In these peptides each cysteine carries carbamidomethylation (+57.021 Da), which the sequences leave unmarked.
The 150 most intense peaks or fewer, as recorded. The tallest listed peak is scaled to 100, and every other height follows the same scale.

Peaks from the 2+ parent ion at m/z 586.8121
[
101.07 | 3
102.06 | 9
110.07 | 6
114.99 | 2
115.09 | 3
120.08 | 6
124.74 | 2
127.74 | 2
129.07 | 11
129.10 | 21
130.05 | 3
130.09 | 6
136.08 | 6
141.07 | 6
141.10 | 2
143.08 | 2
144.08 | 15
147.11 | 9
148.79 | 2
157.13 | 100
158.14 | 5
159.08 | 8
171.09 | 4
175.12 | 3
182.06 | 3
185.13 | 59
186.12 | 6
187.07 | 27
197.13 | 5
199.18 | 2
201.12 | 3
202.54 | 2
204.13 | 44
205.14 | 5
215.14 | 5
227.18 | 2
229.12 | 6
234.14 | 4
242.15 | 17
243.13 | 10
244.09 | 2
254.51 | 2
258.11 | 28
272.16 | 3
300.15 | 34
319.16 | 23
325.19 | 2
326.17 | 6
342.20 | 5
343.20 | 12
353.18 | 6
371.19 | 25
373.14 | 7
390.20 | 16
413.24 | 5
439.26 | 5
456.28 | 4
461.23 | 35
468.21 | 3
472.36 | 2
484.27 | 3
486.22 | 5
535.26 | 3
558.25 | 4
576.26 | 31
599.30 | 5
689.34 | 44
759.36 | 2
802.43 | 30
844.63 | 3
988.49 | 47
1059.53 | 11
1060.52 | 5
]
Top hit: LAGELLDAADGK, near certain
Intensity explained: 86%
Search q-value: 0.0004
Interpreted peaks: a(2) at 157.13, b(2) at 185.13, y(10) at 988.49, y(7) at 689.34, y(2) at 204.13, y(5) at 461.23, internal GEL at 300.15, y(6) at 576.26, y(8) at 802.43, internal AGE at 258.11, internal GE at 187.07, b(4) at 371.19, y(3) at 319.16, y(1)-H2O at 129.10, b(3) at 242.15, y(4) at 390.20, a(4) at 343.20, internal AG at 129.07, y(11) at 1059.53, internal EL at 243.13, immonium E at 102.06, y(1) at 147.11, internal GE-CO at 159.08, internal DAAD at 373.14, y(2)-H2O at 186.12, y(1)-NH3 at 130.09, b(4)-H2O at 353.18, internal LD at 229.12, internal LLD at 342.20, internal EL-CO at 215.14, y(2)+i at 205.14, a(2)+i at 158.14, internal GELL at 413.24, y(6)-H2O at 558.25, a(5) at 456.28, internal AG-CO at 101.07, internal AA-CO at 115.09, b(5) at 484.27, internal LD-CO at 201.12, internal LL-CO at 199.18, internal LL at 227.18, internal ADG at 244.09, internal AA at 143.08

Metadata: The protease here was trypsin. Instrument = Q Exactive. Multiply charged fragments may be listed at their singly charged m/z, since the data were charge-deconvoluted.